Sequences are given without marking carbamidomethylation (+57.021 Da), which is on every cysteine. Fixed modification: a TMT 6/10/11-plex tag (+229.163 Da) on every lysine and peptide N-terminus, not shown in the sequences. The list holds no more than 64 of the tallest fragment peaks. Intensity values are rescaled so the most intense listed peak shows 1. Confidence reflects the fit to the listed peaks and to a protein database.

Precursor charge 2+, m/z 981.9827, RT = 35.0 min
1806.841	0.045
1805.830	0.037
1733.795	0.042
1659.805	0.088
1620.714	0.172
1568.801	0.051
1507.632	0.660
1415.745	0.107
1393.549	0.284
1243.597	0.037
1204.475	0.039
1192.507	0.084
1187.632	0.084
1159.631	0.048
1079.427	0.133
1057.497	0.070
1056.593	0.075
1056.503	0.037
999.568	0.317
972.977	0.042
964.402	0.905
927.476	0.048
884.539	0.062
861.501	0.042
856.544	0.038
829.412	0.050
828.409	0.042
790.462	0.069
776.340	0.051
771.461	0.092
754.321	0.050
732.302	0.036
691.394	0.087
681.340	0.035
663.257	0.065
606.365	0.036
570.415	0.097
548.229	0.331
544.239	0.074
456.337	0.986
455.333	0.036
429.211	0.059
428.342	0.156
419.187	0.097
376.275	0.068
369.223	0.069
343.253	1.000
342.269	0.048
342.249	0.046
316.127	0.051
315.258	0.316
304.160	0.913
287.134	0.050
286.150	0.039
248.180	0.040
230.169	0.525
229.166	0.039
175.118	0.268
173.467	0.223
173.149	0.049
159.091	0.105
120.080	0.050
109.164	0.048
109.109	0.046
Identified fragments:
mz,ion
175.118,y1 +R
304.160,y2 +E
419.187,y3 +D
548.229,y4 +E
663.257,y5 +D
776.340,y6 +L
964.402,y8 +GM
1079.427,y9 +D
1192.507,y10 +L
1507.632,y12 +PW(+31.99)
754.321,y12^2
1620.714,y13 +L
343.253,b1 +L
456.337,b2 +L
771.461,b4 +PW(+31.99)
884.539,b5 +L
999.568,b6 +D
1056.593,b7 +G
1187.632,b8 +M
1415.745,b10 +LD
1659.805,b12 +ED
286.150,y2-H2O
287.134,y2-NH3
1393.549,y11-NH3
315.258,a1
428.342,a2
856.544,a5
1159.631,a8
972.977,prec-H2O^2
316.127,int PW(+31.99)
429.211,int LPW(+31.99)
544.239,int PW(+31.99)LD
732.302,int PW(+31.99)LDGM
159.091,immonium W
230.169,tag ion
Suggested sequence: LLPW(+31.99)LDGMLDEDER
P(correct): 0.90
Lower-ranked matches: none
Formula: C83[13C]4H136N19[15N]O29S
Calculated monoisotopic mass: 1961.9607 Da
Bonds covered: 12 of 13
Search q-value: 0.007
From protein: Fructose-bisphosphate aldolase (CTHT_0050360, G0SD09)
Measured neutral mass: 1961.951 Da

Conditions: The sample was obtained from Thermochaetoides thermophila. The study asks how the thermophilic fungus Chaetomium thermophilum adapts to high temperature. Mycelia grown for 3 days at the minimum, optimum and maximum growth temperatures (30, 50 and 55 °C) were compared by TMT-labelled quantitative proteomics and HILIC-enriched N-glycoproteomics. Recorded for this sample: strain: CGMCC 3.17990; material: mycelium; medium: CCM medium; time: 3 days growth; temperature: 30, 50 and 55 °C mixed in one TMT set; fraction: 11. Proteolysis: trypsin. Fragmentation by HCD; spectra measured on Q Exactive Plus.